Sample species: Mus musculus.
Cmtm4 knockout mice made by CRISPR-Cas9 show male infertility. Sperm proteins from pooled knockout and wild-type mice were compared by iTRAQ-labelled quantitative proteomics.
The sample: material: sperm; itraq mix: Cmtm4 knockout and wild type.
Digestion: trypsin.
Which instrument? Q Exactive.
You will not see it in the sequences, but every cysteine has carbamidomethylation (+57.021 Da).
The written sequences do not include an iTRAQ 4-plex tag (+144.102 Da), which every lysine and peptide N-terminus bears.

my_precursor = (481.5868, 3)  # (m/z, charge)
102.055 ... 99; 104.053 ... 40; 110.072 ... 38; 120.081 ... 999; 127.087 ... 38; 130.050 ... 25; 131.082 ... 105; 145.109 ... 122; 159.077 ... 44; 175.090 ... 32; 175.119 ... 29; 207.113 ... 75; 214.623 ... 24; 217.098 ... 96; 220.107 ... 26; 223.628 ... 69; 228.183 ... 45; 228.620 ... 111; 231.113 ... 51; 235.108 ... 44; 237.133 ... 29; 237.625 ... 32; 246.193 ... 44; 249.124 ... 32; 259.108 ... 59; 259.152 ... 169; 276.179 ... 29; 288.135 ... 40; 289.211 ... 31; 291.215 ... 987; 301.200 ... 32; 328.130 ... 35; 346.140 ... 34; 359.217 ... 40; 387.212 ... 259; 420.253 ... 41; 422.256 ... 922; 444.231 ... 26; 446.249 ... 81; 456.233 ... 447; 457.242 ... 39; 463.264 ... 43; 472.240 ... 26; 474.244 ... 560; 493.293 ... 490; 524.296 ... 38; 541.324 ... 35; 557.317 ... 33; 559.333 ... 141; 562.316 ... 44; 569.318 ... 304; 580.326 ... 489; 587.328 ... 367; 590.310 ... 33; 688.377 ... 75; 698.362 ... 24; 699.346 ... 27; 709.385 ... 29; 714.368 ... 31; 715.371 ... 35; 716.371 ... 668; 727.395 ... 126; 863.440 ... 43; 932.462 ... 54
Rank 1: NQSLEFSAMK, 0.90
Mods: only the fixed ones | Chemical formula: C57[13C]6H103N15[15N]2O19S | Monoisotopic mass: 1441.7479 Da | Matched intensity: 86% | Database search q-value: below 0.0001 | Precursor neutral mass: 1441.739 Da | Residues whose order the peaks leave open: none
Ion assignments:
120.081	immonium F
291.215	y1
422.256	y2
716.371	b5
474.244	b3
493.293	y3
580.326	y4
456.233	b3-H2O
587.328	b4
569.318	b4-H2O
387.212	b2
259.152	b1
559.333	a4
727.395	y5
145.109	whole tag
131.082	int SA-CO
102.055	immonium E
217.098	int FS-H2O
446.249	a3
207.113	int FS-CO
688.377	a5
932.462	b7-H2O
159.077	int SA
235.108	int FS
562.316	y4-H2O
863.440	b6
359.217	a2
104.053	immonium M
709.385	y5-H2O
699.346	b5-NH3
698.362	b5-H2O